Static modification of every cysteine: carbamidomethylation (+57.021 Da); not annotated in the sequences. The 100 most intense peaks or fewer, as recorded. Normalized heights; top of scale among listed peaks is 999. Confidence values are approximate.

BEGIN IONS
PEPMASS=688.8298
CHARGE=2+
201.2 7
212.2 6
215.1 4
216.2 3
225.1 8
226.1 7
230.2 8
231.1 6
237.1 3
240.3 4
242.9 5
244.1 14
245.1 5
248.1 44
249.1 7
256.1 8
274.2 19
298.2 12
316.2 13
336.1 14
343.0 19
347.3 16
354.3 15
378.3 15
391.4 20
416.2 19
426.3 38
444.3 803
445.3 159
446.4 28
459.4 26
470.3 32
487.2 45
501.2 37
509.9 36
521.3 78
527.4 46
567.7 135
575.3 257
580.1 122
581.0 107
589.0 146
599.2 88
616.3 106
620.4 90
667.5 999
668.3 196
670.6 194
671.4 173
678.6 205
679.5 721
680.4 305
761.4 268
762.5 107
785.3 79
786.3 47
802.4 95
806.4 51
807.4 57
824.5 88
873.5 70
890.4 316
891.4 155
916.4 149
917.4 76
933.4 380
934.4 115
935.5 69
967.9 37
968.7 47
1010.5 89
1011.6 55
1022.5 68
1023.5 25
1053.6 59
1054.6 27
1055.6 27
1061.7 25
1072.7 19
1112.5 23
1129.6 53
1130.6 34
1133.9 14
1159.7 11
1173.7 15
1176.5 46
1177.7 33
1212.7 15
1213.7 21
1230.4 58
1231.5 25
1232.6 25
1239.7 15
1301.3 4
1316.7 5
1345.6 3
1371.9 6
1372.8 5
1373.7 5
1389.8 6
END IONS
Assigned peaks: 248.1 y2, 444.3 y4, 575.3 y5, 761.4 y6, 890.4 y7, 1061.7 y8, 1176.5 y9, 589.0 y9^2, 487.2 b4, 616.3 b5, 802.4 b6, 933.4 b7, 1129.6 b9, 426.3 y4-H2O, 873.5 y7-NH3, 470.3 b4-NH3, 599.2 b5-NH3, 785.3 b6-NH3, 916.4 b7-NH3, 1112.5 b9-NH3, 1213.7 b10-NH3, 459.4 a4, 679.5 precursor-H2O^2, 445.3 y4 iso1, 762.5 y6 iso1, 786.3 b6-NH3 iso1, 891.4 y7 iso1, 917.4 b7-NH3 iso1, 934.4 b7 iso1, 1130.6 b9 iso1, 1177.7 y9 iso1
Proposed sequence: AEDK[Carbamyl]EWMPVTK 85% or other 15%
Modifications: carbamylation on K4
Calculated mass: 1375.6442 Da
Matched intensity: 54%
Bond coverage: 7 of 10
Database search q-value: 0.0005
Protein: Small ribosomal subunit protein uS5 (RPS2, P15880)
Species: Homo sapiens
Order taken from the database: A1-E2, P8-V9, T10-K11

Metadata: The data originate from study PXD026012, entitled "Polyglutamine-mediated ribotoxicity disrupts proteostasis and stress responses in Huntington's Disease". The study covers Homo sapiens and Mus musculus. Conditions of this sample: method: CID, ion trap MS/MS peak list (MaxQuant). The protein sample was treated with trypsin for digestion. MS2 resolution: low (0.5 m/z tolerance).